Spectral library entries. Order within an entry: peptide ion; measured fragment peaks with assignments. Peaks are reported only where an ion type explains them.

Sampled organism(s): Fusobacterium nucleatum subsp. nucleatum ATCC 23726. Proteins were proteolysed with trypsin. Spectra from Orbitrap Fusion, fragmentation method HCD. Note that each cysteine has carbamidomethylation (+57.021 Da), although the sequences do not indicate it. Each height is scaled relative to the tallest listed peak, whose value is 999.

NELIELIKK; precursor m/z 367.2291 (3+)
MZ=129.102 | ab=999 | label=y1-H2O
MZ=130.086 | ab=150 | label=y1-NH3
MZ=147.112 | ab=247 | label=y1
MZ=216.098 | ab=171 | label=a2
MZ=226.081 | ab=82 | label=b2-H2O
MZ=244.092 | ab=75 | label=b2
MZ=251.192 | ab=46 | label=y4(2+)
MZ=257.198 | ab=128 | label=y2-H2O
MZ=258.185 | ab=104 | label=y2-NH3
MZ=275.209 | ab=636 | label=y2
MZ=306.709 | ab=237 | label=y5-H2O(2+)
MZ=338.210 | ab=56 | label=int. ELI-H2O
MZ=356.220 | ab=229 | label=int. ELI
MZ=372.259 | ab=95 | label=y6(2+)
MZ=388.294 | ab=241 | label=y3
MZ=484.316 | ab=49 | label=y8-H2O(2+)
MZ=501.379 | ab=331 | label=y4
MZ=612.411 | ab=150 | label=y5-H2O
MZ=630.422 | ab=538 | label=y5
MZ=743.510 | ab=81 | label=y6
Match confidence: 99%

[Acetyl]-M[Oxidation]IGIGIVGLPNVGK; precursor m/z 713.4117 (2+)
MZ=129.101 | ab=45 | label=y1-H2O
MZ=143.117 | ab=29 | label=int. IG-CO
MZ=147.112 | ab=26 | label=y1
MZ=171.113 | ab=28 | label=int. IG
MZ=186.124 | ab=29 | label=y2-H2O
MZ=204.134 | ab=111 | label=y2
MZ=211.143 | ab=127 | label=int. LP
MZ=212.102 | ab=126 | label=int. PN
MZ=239.137 | ab=100 | label=b2-CH4SO
MZ=275.142 | ab=269 | label=a2
MZ=285.127 | ab=294 | label=b2-H2O
MZ=296.160 | ab=125 | label=b3-CH4SO
MZ=303.137 | ab=111 | label=b2
MZ=303.204 | ab=81 | label=y3
MZ=311.171 | ab=148 | label=int. PNV
MZ=327.201 | ab=48 | label=int. GIVG
MZ=342.148 | ab=106 | label=b3-H2O
MZ=360.159 | ab=353 | label=b3
MZ=368.195 | ab=50 | label=int. PNVG
MZ=417.250 | ab=40 | label=y4
MZ=445.249 | ab=119 | label=a4
MZ=473.243 | ab=100 | label=b4
MZ=497.279 | ab=98 | label=y5-NH3
MZ=512.251 | ab=46 | label=b5-H2O
MZ=514.299 | ab=999 | label=y5
MZ=530.264 | ab=111 | label=b5
MZ=615.350 | ab=43 | label=a6
MZ=627.379 | ab=51 | label=y6
MZ=643.349 | ab=55 | label=b6
MZ=684.405 | ab=266 | label=y7
MZ=783.474 | ab=251 | label=y8
MZ=953.578 | ab=309 | label=y10
MZ=1066.663 | ab=53 | label=y11
MZ=1123.686 | ab=194 | label=y12
Match confidence: 99%

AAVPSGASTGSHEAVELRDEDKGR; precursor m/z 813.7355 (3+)
MZ=157.097 | ab=80 | label=int. PS-CO
MZ=175.117 | ab=41 | label=y1
MZ=185.091 | ab=92 | label=int. PS
MZ=197.128 | ab=102 | label=int. VP
MZ=224.103 | ab=47 | label=int. PSG-H2O
MZ=242.112 | ab=52 | label=int. PSG
MZ=242.152 | ab=64 | label=b3
MZ=313.151 | ab=119 | label=int. PSGA
MZ=360.236 | ab=490 | label=y3
MZ=475.265 | ab=43 | label=y4
MZ=494.766 | ab=104 | label=y8(2+)
MZ=604.310 | ab=103 | label=y5
MZ=641.324 | ab=29 | label=b8
MZ=644.333 | ab=55 | label=y11(2+)
MZ=708.860 | ab=35 | label=y12(2+)
MZ=719.339 | ab=28 | label=y6
MZ=733.356 | ab=748 | label=y21(3+)
MZ=766.377 | ab=48 | label=y22(3+)
MZ=777.389 | ab=61 | label=y13(2+)
MZ=777.891 | ab=74 | label=y13(2+) 13C
MZ=820.909 | ab=65 | label=y14(2+)
MZ=849.415 | ab=234 | label=y15(2+)
MZ=899.938 | ab=192 | label=y16(2+)
MZ=934.953 | ab=46 | label=y17-NH3(2+)
MZ=943.459 | ab=357 | label=y17(2+)
MZ=978.969 | ab=116 | label=y18(2+)
MZ=988.521 | ab=42 | label=y8
MZ=998.977 | ab=38 | label=y19-NH3(2+)
MZ=1007.483 | ab=355 | label=y19(2+)
MZ=1041.997 | ab=44 | label=y20-H2O(2+)
MZ=1042.492 | ab=89 | label=y20-NH3(2+)
MZ=1051.000 | ab=465 | label=y20(2+)
MZ=1090.519 | ab=114 | label=y21-H2O(2+)
MZ=1091.021 | ab=195 | label=y21-NH3(2+)
MZ=1099.523 | ab=999 | label=y21(2+)
Match confidence: 99%